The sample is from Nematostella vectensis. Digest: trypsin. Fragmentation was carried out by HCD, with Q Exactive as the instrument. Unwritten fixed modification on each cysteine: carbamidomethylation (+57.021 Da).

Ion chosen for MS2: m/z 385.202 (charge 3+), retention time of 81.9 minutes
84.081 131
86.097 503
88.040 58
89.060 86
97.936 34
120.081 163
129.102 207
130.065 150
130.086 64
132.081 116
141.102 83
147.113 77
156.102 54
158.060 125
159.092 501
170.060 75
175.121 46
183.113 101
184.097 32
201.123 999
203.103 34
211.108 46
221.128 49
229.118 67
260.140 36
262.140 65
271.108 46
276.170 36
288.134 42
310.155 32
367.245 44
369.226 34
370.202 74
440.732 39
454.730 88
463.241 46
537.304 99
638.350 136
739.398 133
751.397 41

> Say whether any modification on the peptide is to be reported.
Nope.

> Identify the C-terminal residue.
Lysine, i.e. K.

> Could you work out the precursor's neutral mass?
The calculation (m/z − 1.00728) × 3 returns 1152.584 Da.

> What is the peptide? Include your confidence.
DLWTTFKDK
P(correct): 0.99

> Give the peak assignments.
201.123 a2, 86.097 immonium L/I, 159.092 immonium W, 129.102 y1-H2O, 120.081 immonium F, 638.350 y5, 739.398 y6, 84.081 immonium K-NH3, 537.304 y4, 454.730 y7-NH3^2, 147.113 y1, 370.202 y6^2, 229.118 b2, 262.140 y2, 130.086 y1-NH3, 88.040 a1, 463.241 y7^2, 211.108 b2-H2O, 288.134 internal WT, 260.140 internal WT-CO, 276.170 internal FK, 203.103 internal TT

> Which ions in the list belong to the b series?
b2.

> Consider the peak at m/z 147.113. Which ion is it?
Peak at m/z 147.113, assigned y1: the last residue (K), charge 1+.